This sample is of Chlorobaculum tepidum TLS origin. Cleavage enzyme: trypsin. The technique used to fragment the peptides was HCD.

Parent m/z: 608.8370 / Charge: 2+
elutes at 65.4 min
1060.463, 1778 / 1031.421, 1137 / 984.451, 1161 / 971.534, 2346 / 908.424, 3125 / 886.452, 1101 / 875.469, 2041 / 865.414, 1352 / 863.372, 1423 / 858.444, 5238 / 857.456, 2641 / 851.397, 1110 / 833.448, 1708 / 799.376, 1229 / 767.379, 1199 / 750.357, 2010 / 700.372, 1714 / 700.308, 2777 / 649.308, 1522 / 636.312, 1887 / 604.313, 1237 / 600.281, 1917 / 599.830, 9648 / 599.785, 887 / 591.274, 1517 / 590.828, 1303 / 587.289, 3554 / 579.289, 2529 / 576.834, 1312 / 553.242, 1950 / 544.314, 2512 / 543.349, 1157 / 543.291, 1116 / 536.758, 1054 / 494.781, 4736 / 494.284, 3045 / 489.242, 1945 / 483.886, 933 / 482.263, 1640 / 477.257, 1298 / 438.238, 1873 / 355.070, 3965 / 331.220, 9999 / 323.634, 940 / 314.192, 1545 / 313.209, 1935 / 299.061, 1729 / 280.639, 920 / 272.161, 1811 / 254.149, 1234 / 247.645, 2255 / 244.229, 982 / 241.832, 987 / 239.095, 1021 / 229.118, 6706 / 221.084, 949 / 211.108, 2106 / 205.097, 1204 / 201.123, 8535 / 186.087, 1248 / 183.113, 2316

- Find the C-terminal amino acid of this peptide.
  R (arginine).

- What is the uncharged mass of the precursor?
  The neutral mass is 1215.659 Da, from (m/z − 1.00728) × 2.

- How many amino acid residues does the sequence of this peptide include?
  Residues: 11.

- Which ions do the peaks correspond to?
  {"a(2)+": 201.12, "b(2)-H2O+": 211.11, "b(2)+": 229.12, "internal IGT-H2O": 254.15, "internal IGT": 272.16, "y(2)-H2O+": 313.21, "y(2)-NH3+": 314.19, "y(2)+": 331.22, "y(8)++": 438.24, "b(5)-H2O+": 482.26, "y(9)++": 494.78, "y(10)++": 544.31, "y(5)-NH3+": 587.29, "precursor-H2O++": 599.83, "y(5)+": 604.31, "y(6)-NH3+": 700.37, "y(8)-H2O+": 857.46, "y(8)-NH3+": 858.44, "y(8)+": 875.47, "b(9)+": 886.45, "y(9)-NH3+": 971.53}

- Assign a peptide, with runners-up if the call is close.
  {"EVIGTLSADRR": "99%"}

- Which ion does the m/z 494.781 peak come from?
  The peak at m/z 494.781 is assigned to y(9)++, which represents the last 9 residues (IGTLSADRR), charge 2+.